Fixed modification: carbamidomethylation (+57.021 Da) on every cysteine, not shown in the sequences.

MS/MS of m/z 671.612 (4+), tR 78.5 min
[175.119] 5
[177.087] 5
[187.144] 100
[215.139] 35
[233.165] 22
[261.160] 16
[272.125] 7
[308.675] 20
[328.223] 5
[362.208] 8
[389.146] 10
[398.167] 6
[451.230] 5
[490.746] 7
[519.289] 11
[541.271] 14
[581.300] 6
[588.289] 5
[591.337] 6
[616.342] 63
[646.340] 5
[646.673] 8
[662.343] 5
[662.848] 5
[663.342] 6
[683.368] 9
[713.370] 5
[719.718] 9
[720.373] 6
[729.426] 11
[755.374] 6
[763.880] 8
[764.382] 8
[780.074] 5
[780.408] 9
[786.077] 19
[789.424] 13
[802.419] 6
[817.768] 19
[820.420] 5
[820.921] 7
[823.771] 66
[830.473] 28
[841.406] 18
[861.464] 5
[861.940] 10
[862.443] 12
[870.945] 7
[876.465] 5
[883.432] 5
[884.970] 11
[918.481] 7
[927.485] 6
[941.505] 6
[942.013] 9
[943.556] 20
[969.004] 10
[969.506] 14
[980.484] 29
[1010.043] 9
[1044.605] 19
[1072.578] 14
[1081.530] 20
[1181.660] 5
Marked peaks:
- y1, 175.119
- a2, 187.144
- b2, 215.139
- PSS internal, 272.125
- y6^2, 308.675
- b3, 328.223
- LAEH internal, 451.230
- y5, 519.289
- y11^2, 591.337
- y6, 616.342
- y12-18^2, 683.368
- y7, 729.426
- b21^3, 780.408
- y21^3, 786.077
- b7, 802.419
- b14^2, 820.420
- b14^2 13C, 820.921
- y22^3, 823.771
- y8, 830.473
- y23^3, 861.464
- b15-18^2, 861.940
- b15-18^2 13C, 862.443
- b15^2, 870.945
- y16-17^2, 876.465
- y16^2, 884.970
- b16-18^2, 918.481
- b16^2, 927.485
- y17^2, 941.505
- y17^2 13C, 942.013
- y9, 943.556
- b17-18^2, 969.004
- b17-17^2, 969.506
- y18^2, 1010.043
- y10, 1044.605
- y11, 1181.660
Candidate: TLLAEHHITNLGW(ox)HTLTLPSSGLR 0.70 or something unlisted 0.30
Neutral mass: 2682.419 Da

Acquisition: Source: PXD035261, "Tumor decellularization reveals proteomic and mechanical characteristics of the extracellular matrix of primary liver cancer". The sample was taken from Homo sapiens. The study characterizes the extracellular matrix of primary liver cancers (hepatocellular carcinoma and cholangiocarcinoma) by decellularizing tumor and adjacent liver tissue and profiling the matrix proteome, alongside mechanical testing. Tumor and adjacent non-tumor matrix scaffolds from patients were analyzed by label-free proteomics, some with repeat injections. Proteolysis was carried out with trypsin. Precursors were fragmented using HCD; instrument: Orbitrap Fusion Lumos.